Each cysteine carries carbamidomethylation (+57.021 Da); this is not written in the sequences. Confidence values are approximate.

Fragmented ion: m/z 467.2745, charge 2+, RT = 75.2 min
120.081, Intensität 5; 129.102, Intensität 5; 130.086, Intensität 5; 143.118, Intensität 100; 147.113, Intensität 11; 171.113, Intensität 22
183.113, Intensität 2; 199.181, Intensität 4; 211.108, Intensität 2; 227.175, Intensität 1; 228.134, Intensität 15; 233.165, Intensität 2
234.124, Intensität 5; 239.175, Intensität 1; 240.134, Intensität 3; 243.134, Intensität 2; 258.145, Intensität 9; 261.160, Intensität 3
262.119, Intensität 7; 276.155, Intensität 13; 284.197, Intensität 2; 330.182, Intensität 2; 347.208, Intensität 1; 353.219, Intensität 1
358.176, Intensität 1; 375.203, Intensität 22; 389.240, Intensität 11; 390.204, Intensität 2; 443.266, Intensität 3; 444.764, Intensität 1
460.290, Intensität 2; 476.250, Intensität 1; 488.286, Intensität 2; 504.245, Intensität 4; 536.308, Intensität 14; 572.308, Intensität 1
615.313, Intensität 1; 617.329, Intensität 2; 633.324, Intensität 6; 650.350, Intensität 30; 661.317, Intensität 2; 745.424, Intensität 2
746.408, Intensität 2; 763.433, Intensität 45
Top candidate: GLLNFLEK
Confidence: 0.99
Elemental formula: C44H72N10O12 | Calculated monoisotopic mass: 932.5331 Da | Bond coverage: 6 of 7 | Order not shown by the fragments: G1-L2
Annotated peaks:
a2: 143.118
y6: 763.433
y5: 650.350
internal LNF: 375.203
b2: 171.113
internal LN: 228.134
y4: 536.308
y2: 276.155
y3: 389.240
y1: 147.113
y2-H2O: 258.145
internal NF: 262.119
y5-NH3: 633.324
y1-H2O: 129.102
imm F: 120.081
internal NF-CO: 234.124
y1-NH3: 130.086
internal LL-CO: 199.181
internal NFLE: 504.245
internal FL: 261.160
internal LLNF: 488.286
internal FLE: 390.204
internal FL-CO: 233.165
b3: 284.197
internal LE: 243.134
y6-H2O: 745.424
y6-NH3: 746.408
internal LL: 227.175

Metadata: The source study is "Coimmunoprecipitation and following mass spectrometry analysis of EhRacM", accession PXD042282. Sample origin: Entamoeba histolytica HM-1:IMSS. The enzyme used for digestion was trypsin. The experiment used Orbitrap Fusion Lumos as its mass spectrometer.